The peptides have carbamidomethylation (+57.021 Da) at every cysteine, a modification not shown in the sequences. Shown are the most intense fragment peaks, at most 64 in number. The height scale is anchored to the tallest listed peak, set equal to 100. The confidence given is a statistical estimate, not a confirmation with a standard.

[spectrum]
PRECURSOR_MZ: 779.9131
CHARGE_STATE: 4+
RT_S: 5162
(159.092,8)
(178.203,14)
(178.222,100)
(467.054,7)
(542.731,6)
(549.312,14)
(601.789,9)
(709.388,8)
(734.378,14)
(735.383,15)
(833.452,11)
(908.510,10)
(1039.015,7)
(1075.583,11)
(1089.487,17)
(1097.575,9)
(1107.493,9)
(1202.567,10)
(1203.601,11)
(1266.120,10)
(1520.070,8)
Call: KLGGTIDDCELVEGLVLTQK(gg)VSNSGITR
Estimated confidence: 0.90
Formula: C131H226N38O47S; Precursor error: +1.6 ppm; Cleavages seen: 7 of 27; From protein: T-complex protein 1 subunit delta (CCT4, P50991); Position in protein: 213-240; Species: Homo sapiens; Observed mass: 3115.623 Da; Order not shown by the fragments: K1-E10, E13-V16, L17-Q19, S22-R28
Fragment annotation: 601.789 [b(11)++] | 709.388 [y(12)++] | 734.378 [y(7)+] | 833.452 [y(8)+] | 908.510 [y(16)++] | 1075.583 [y(9)+] | 1089.487 [b(10)+] | 1202.567 [b(11)+]

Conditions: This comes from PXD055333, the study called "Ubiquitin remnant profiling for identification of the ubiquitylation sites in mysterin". Organism of origin: Homo sapiens. Sample details: strain: HEK293T; material: cells; genotype: mysterin RZ finger mutant (H4509A) overexpression; extract: K-ε-GG ubiquitin remnant peptide enrichment. The digesting enzyme was trypsin. Fragment spectra were generated by HCD and measured on Orbitrap Fusion Lumos.